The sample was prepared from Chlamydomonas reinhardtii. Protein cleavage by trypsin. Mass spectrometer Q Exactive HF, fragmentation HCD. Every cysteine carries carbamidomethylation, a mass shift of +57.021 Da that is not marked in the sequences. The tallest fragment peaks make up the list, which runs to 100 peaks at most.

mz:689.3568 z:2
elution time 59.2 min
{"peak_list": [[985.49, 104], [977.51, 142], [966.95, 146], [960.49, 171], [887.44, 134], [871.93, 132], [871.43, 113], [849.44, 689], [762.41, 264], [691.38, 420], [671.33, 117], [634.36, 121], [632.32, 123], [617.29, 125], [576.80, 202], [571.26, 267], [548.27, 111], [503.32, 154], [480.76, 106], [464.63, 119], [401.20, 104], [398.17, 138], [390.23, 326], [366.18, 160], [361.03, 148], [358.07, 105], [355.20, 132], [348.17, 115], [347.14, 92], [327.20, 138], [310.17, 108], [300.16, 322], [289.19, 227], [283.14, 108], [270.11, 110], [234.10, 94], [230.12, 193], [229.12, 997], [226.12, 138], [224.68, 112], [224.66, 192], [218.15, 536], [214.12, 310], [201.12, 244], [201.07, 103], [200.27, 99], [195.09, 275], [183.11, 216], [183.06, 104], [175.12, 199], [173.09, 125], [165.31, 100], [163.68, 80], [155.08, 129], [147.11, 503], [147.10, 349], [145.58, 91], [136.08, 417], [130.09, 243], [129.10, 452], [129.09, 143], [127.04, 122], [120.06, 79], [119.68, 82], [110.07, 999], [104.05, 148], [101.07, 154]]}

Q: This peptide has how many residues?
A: 14 residues in total.

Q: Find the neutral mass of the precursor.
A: 1376.699 Da. Working: subtract the proton mass 1.00728 from the m/z, then multiply by 2.

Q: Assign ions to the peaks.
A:
y_1: 147.11
y_2: 218.15
y_3: 289.19
y_4: 390.23
y_5: 503.32
y_6: 634.36
y_7: 691.38
y_8: 762.41
y_9: 849.44
y_10: 977.51
b_2: 229.12
b_3: 300.16
b_4: 401.20
y_1-H2O: 129.10
y_1-NH3: 130.09
y_10-NH3: 960.49
a_2: 201.12
SAGM internal: 347.14
Imm-Q: 101.07
Imm-M: 104.05

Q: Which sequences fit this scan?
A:
* LDATQSAGMITAAK, probability 0.99

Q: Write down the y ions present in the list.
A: y1, y2, y3, y4, y5, y6, y7, y8, y9 and y10.

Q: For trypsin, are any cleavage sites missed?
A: It has none.

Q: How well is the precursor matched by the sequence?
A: That is an error of +1.5 ppm, since the calculated m/z is 689.3558.